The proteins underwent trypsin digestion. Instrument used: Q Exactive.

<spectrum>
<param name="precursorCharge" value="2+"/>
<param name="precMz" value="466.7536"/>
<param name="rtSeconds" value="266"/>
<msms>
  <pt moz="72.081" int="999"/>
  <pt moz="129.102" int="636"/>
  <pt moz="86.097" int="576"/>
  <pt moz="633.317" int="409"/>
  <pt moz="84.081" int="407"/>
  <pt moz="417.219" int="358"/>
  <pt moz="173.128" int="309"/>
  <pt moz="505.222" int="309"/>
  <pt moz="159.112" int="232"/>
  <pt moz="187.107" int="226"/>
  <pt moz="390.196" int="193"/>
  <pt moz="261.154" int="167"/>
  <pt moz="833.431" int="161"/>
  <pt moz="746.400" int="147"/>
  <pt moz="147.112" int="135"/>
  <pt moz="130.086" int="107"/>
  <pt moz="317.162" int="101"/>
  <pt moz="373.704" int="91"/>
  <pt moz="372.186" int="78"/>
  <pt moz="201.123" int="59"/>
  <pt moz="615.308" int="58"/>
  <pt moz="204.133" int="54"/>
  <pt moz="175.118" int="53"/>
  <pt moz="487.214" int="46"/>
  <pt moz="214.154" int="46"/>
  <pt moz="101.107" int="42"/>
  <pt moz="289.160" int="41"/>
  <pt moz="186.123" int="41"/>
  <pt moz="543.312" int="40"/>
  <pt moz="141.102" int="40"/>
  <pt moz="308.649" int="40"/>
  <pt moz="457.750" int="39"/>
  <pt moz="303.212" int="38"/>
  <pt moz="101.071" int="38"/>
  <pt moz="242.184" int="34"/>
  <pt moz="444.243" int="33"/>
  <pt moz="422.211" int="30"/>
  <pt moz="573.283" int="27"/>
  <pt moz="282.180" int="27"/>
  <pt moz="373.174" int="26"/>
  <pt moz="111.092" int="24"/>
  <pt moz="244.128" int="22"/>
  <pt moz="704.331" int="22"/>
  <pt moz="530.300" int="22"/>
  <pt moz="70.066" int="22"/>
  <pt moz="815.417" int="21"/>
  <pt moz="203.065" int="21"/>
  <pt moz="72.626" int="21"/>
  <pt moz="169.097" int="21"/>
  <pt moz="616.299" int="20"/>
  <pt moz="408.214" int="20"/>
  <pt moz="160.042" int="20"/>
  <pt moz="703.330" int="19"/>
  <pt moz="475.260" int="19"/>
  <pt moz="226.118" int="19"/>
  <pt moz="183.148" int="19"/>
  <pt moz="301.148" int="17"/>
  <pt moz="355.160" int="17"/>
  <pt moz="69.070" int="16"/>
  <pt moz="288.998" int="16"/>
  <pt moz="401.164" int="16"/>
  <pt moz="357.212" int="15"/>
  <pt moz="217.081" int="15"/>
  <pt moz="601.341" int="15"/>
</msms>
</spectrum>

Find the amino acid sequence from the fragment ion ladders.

The 2+ precursor at m/z 466.7536 corresponds to a neutral mass of 931.493 Da.

Start at 19.018 (water plus a proton) and follow the y series from the C-terminus:
y1 147.112: +128.094 = K
y2 204.133: +57.021 = G
y3 261.154: +57.021 = G
y4 390.196: +129.042 = E
y5 505.222: +115.026 = D
y6 633.317: +128.095 = K
y7 746.400: +113.083 = L/I
y8 833.431: +87.031 = S
From the last y ion to the whole peptide (MH+): 99.07 = V

Start at 1.007 (a proton) and follow the b series from the N-terminus:
b2 187.107: +186.100 = possibly S + V
b 543.312: +356.205 = residues left unassigned

Spectrum assigned to VSIKDEGGK (calc. 931.497 Da). The mass differences alone cannot distinguish L from I.

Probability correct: 0.99
Peak identities:
72.081	Imm-V
84.081	Imm-K-17
86.097	Imm-L/I
101.107	Imm-K
129.102	y1-18
130.086	y1-17
147.112	y1
159.112	a2
169.097	b2-18
173.128	int(SI-28)
186.123	y2-18
187.107	b2
201.123	int(SI)
204.133	y2
242.184	int(IK)
244.128	y3-17
261.154	y3
282.180	b3-18
308.649	y6-17(2+)
317.162	y6(2+)
357.212	int(IKD)
372.186	y4-18
373.704	y7(2+)
390.196	y4
408.214	y8-18(2+)
417.219	y8(2+)
444.243	int(SIKD)
457.750	p-18(2+)
487.214	y5-18
505.222	y5
543.312	b5
615.308	y6-18
633.317	y6
746.400	y7
815.417	y8-18
833.431	y8